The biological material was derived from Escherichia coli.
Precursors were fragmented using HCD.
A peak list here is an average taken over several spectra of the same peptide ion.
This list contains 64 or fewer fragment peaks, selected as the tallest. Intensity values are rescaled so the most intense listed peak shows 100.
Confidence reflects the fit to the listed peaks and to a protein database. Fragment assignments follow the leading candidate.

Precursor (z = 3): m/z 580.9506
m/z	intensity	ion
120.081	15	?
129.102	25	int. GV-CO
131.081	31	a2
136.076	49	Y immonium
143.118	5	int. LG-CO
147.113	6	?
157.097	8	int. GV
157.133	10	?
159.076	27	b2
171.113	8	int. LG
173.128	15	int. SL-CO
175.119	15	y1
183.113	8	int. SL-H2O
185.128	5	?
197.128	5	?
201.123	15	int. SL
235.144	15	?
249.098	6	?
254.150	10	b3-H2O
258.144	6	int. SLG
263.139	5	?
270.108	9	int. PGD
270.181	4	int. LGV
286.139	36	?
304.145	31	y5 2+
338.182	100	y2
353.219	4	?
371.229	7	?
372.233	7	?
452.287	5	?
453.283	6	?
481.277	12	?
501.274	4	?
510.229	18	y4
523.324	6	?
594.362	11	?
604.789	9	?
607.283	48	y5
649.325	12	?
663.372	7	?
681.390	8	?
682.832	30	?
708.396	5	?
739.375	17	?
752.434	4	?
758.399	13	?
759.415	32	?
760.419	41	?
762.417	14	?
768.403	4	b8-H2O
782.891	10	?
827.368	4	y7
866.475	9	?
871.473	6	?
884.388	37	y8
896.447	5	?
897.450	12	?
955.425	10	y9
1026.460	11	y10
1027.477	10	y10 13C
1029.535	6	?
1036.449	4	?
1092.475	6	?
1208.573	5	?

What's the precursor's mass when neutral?
1739.830 Da, i.e. (m/z − 1.00728) × 3.

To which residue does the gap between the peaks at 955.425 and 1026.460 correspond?
The gap comes to 71.035. The residue that fits is alanine (A), residue mass 71.037.

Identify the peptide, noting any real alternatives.
ASLGVVM[+57.0215]AAGGYPGDYR [very high]

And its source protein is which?
Phosphoribosylamine--glycine ligase (purD, P15640), residues 330 to 346.

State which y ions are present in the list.
y1, y2, y4, y5, y7, y8, y9 and y10.

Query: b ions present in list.
b2.